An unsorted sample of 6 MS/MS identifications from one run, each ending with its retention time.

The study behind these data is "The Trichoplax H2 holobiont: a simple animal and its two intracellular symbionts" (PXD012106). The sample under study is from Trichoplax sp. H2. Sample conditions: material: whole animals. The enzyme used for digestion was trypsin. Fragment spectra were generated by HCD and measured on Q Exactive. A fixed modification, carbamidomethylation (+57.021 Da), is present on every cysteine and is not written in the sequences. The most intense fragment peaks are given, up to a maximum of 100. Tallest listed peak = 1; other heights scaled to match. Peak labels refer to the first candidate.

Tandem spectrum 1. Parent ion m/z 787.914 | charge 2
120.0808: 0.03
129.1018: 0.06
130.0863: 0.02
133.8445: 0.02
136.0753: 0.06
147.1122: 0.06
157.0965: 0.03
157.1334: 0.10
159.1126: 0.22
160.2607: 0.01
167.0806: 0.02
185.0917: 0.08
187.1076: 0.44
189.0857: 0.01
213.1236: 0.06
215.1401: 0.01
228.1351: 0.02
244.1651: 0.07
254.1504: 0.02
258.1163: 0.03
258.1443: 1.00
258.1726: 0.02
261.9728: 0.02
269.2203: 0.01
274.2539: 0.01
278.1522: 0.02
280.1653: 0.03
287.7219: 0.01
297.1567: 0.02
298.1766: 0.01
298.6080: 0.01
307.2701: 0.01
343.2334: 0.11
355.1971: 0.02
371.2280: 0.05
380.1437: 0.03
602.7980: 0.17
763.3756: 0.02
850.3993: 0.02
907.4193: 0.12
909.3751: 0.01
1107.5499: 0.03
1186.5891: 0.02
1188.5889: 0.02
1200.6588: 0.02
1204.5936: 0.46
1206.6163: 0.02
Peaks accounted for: 147.1122: y1 +K; 244.1651: y2 +P; 763.3756: y7; 850.3993: y8 +S; 907.4193: y9 +G; 1107.5499: y11 +SI; 1204.5936: y12 +P; 602.7980: y12²⁺; 187.1076: b2 +SV; 258.1443: b3 +A; 371.2280: b4 +I; 129.1018: y1-H2O; 130.0863: y1-NH3; 1186.5891: y12-H2O; 159.1126: a2; 343.2334: a4; 157.0965: internal PS-CO; 167.0806: internal PS-H2O; 185.0917: internal PS; 280.1653: internal IPS-H2O; 298.1766: internal IPS; 355.1971: internal PSIG; 120.0808: F immonium
Proposed peptides:
1. SVAIPSIGSGSNNFPK	very strong
tR = 197.5 min

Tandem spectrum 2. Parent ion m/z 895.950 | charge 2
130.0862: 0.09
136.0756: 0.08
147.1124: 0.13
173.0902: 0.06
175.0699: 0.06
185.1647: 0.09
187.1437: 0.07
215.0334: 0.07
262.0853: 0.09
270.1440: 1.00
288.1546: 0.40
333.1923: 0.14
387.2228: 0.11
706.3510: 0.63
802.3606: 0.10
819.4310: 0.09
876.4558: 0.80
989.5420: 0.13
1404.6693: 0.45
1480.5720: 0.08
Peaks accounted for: 147.1124: y1 +K; 333.1923: y2 +W; 706.3510: y7; 819.4310: y8 +I; 876.4558: y9 +G; 989.5420: y10 +I; 1404.6693: y14; 175.0699: b2 +SS; 288.1546: b3 +I; 387.2228: b4 +V; 802.3606: b8; 130.0862: y1-NH3; 270.1440: b3-H2O
Proposed peptides:
1. SSIVGDNEIGIGGTSAWK	very strong
tR = 218.8 min

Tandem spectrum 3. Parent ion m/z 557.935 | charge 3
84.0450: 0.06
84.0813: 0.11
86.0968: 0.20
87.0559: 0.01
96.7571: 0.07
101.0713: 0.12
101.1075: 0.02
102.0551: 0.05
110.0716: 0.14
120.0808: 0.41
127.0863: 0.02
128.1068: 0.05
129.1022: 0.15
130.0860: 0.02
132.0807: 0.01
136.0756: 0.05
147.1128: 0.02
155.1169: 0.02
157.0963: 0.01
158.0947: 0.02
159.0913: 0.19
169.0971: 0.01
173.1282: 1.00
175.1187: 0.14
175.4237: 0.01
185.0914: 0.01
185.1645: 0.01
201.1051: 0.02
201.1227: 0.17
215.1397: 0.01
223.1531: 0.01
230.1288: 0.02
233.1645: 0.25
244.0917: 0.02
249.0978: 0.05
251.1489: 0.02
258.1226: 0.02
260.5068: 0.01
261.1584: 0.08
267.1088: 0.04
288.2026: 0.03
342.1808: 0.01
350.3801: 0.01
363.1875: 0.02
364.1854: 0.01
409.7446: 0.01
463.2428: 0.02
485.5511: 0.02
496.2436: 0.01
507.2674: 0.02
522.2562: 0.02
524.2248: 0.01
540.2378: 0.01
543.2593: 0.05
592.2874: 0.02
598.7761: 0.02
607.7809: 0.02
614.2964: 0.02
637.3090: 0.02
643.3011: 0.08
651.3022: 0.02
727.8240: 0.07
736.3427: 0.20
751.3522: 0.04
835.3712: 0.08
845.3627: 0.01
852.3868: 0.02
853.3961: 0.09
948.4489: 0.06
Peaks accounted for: 175.1187: y1 +R; 463.2428: y3 +CK; 592.2874: y4 +E; 835.3712: y6 +NE; 948.4489: y7 +L; 543.2593: y8²⁺ +H; 607.7809: y9²⁺ +E; 643.3011: y10²⁺ +A; 736.3427: y11²⁺ +W; 201.1227: b2 +TV; 158.0947: y1-NH3; 598.7761: y9-H2O²⁺; 727.8240: y11-NH3²⁺; 173.1282: a2; 223.1531: internal HL-CO; 230.1288: internal WA-CO; 244.0917: internal NE; 249.0978: internal EH-H2O; 251.1489: internal HL; 258.1226: internal WA; 267.1088: internal EH; 524.2248: internal WAEH; 84.0450: E-H2O immonium; 84.0813: K-NH3 immonium; 86.0968: L/I immonium; 87.0559: N immonium; 101.1075: K immonium; 102.0551: E immonium; 110.0716: H immonium; 159.0913: W immonium
Proposed peptides:
1. TVWAEHLNEECKR	very strong
tR = 68.6 min

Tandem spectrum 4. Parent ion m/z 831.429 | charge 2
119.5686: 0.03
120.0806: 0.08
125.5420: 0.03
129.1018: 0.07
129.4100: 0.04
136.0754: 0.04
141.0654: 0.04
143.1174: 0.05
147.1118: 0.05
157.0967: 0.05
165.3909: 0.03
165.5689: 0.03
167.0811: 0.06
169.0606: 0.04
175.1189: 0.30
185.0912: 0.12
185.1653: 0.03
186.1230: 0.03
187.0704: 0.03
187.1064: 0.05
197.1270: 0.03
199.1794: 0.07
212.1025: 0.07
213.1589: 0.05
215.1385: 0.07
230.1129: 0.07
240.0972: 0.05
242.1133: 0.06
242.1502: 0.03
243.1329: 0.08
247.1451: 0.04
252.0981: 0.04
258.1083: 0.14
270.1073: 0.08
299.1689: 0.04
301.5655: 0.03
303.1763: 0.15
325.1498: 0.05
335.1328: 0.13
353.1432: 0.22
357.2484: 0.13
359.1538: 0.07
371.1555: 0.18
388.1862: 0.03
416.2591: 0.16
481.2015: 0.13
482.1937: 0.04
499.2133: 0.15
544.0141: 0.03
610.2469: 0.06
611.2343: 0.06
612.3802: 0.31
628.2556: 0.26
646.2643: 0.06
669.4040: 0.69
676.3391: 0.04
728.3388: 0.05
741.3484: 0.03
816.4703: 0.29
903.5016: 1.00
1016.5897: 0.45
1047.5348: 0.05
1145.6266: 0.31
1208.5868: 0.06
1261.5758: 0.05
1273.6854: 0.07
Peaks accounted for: 175.1189: y1 +R; 303.1763: y2 +Q; 416.2591: y3 +L; 612.3802: y5 +PV; 669.4040: y6 +G; 816.4703: y7 +F; 903.5016: y8 +S; 1016.5897: y9 +I; 1145.6266: y10 +E; 1273.6854: y11 +Q; 187.0704: b2 +EG; 646.2643: b6; 169.0606: b2-H2O; 270.1073: b3-H2O; 371.1555: b4-H2O; 499.2133: b5-H2O; 628.2556: b6-H2O; 185.1653: internal VL-CO; 197.1270: internal PV; 212.1025: internal TQ-H2O; 213.1589: internal VL; 215.1385: internal EI-CO; 230.1129: internal TQ; 240.0972: internal QE-H2O; 242.1502: internal LQ; 243.1329: internal EI; 258.1083: internal QE; 359.1538: internal TQE; 120.0806: F immonium
Proposed peptides:
1. EGTTQEISFGPVLQR	very strong
tR = 213.0 min

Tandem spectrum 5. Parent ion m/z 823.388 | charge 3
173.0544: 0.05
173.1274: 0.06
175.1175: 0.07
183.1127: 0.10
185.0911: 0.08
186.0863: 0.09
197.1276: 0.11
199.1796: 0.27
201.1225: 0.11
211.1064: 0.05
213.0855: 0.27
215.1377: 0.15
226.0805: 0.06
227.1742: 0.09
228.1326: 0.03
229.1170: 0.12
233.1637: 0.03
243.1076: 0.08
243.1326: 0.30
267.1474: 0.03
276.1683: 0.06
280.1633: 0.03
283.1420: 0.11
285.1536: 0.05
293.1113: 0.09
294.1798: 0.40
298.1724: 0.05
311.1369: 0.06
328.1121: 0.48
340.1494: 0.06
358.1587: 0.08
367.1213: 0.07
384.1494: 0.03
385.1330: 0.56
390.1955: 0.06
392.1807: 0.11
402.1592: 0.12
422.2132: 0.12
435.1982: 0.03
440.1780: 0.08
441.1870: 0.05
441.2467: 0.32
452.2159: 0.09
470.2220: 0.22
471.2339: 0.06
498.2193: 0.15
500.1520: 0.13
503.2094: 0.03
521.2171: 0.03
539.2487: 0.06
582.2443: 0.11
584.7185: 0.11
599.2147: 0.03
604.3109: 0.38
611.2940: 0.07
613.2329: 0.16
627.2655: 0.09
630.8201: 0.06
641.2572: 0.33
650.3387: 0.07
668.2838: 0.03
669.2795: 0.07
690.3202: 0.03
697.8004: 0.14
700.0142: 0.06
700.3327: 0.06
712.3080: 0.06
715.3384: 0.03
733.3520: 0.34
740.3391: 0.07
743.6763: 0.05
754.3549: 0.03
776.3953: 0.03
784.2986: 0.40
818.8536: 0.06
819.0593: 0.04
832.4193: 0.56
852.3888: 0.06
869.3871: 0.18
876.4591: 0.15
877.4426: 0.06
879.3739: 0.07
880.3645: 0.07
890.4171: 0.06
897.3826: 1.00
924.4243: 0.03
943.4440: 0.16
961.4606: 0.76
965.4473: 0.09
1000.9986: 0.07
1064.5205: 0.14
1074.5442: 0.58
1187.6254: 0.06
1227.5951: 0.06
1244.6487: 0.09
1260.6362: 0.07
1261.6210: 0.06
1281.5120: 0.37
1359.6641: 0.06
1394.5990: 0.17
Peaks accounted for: 294.1798: y2 +FK; 441.2467: y3 +F; 604.3109: y4 +Y; 733.3520: y5 +E; 832.4193: y6 +V; 961.4606: y7 +E; 1074.5442: y8 +L; 1187.6254: y9 +L; 1244.6487: y10 +G; 1359.6641: y11 +D; 186.0863: b2 +NA; 285.1536: b3 +V; 422.2132: b4 +H; 582.2443: b5 +C; 669.2795: b6 +S; 784.2986: b7 +D; 897.3826: b8 +L; 1281.5120: b12; 641.2572: b12²⁺; 1394.5990: b13 +L; 697.8004: b13²⁺; 818.8536: b15²⁺ +LE; 276.1683: y2-H2O; 715.3384: y5-H2O; 943.4440: y7-H2O; 267.1474: b3-H2O; 879.3739: b8-H2O; 880.3645: b8-NH3; 869.3871: a8; 173.0544: internal DG; 185.0911: internal PD-CO; 199.1796: internal LL-CO; 201.1225: internal DL-CO; 213.0855: internal PD; 215.1377: internal LE-CO; 227.1742: internal LL; 229.1170: internal DL; 243.1326: internal LE; 283.1420: internal YF-CO; 293.1113: internal EY; 311.1369: internal YF; 328.1121: internal PDD; 340.1494: internal EVE-H2O; 358.1587: internal EVE; 385.1330: internal PDDG; 392.1807: internal VEY; 440.1780: internal EYF; 498.2193: internal PDDGL; 500.1520: internal HCSD; 539.2487: internal VEYF
Proposed peptides:
1. NAVHCSDLPDDGLLEVEYFFK	very strong
tR = 411.9 min

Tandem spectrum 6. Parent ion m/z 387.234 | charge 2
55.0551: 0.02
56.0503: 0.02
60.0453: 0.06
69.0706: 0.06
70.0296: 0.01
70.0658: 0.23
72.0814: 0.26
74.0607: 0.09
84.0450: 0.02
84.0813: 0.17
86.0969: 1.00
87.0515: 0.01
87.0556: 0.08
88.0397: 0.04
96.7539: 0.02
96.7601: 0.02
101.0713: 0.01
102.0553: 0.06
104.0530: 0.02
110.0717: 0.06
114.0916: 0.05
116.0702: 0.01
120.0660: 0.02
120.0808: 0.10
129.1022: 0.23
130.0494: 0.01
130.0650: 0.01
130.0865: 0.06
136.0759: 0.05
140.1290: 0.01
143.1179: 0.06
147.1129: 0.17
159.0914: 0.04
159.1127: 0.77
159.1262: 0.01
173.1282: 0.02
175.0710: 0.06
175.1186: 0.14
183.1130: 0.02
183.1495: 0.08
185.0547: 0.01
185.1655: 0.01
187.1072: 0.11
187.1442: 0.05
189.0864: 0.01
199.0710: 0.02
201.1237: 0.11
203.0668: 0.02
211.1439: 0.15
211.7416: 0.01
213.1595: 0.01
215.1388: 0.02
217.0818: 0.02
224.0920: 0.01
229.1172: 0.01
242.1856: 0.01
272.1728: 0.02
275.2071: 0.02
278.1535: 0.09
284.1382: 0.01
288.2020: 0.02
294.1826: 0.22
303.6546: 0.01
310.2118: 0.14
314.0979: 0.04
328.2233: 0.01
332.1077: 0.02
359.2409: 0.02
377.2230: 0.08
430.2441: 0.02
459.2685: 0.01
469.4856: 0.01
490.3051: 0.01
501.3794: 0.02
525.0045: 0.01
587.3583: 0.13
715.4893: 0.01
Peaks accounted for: 147.1129: y1 +K; 278.1535: y2 +M; 377.2230: y3 +V; 490.3051: y4 +L; 587.3583: y5 +P; 294.1826: y5²⁺; 187.1072: b2 +SV; 129.1022: y1-H2O; 130.0865: y1-NH3; 60.0453: a1; 159.1127: a2; 183.1495: internal PL-CO; 185.1655: internal LV-CO; 211.1439: internal PL; 213.1595: internal LV; 310.2118: internal VPL; 70.0658: P immonium; 72.0814: V immonium; 84.0813: K-NH3 immonium; 86.0969: L/I immonium; 104.0530: M immonium
Proposed peptides:
1. SVPLVMK	very strong
tR = 108.7 min